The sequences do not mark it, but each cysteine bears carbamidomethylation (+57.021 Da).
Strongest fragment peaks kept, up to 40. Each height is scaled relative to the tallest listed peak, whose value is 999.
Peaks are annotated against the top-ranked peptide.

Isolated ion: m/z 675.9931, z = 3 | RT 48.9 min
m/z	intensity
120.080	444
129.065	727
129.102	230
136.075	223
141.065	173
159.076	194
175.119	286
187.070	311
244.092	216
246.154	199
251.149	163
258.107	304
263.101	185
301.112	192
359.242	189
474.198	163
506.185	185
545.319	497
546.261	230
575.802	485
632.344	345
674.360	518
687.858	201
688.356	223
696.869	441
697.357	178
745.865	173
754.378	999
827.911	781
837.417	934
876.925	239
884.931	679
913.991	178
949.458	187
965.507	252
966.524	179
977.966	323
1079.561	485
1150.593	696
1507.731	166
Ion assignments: 754.378 y12^2+ | 837.417 y6 | 827.911 y13^2+ | 129.065 b2 | 1150.593 y9 | 884.931 y14^2+ | 674.360 y5 | 545.319 y4 | 575.802 y9^2+ | 1079.561 y8 | 120.080 imm. F | 696.869 y11^2+ | 632.344 y10^2+ | 977.966 y16^2+ | 187.070 GE internal | 258.107 b3 | 175.119 y1 | 965.507 y7 | 688.356 y11-17^2+ | 136.075 imm. Y | 244.092 EN internal | 687.858 y11-18^2+ | 246.154 y2 | 159.076 GE-28 internal | 301.112 GEN internal | 359.242 y3 | 949.458 y15^2+ | 506.185 ENFD internal | 263.101 FD internal | 745.865 y12-17^2+ | 1507.731 y12
Top candidate: AGENFDEIANKYEWLAR
Chance of being right: 99%
Modifications: none
Formula: C91H132N24O29
Theoretical neutral mass: 2024.9592 Da
Explained intensity: 87%
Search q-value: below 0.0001
Protein match: Probable ATP-citrate synthase (acly-1, P53585)
Residues: 35-51
Residues the ladder does not order: none

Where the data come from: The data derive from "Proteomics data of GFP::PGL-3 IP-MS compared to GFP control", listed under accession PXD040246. Sample organism: Caenorhabditis elegans. Experimental condition: material: embryos; treatment: heat stress (26 °C); extract: GFP-Trap immunoprecipitation. Cleaved with trypsin. Mass spectrometer Orbitrap Exploris 480, fragmentation HCD.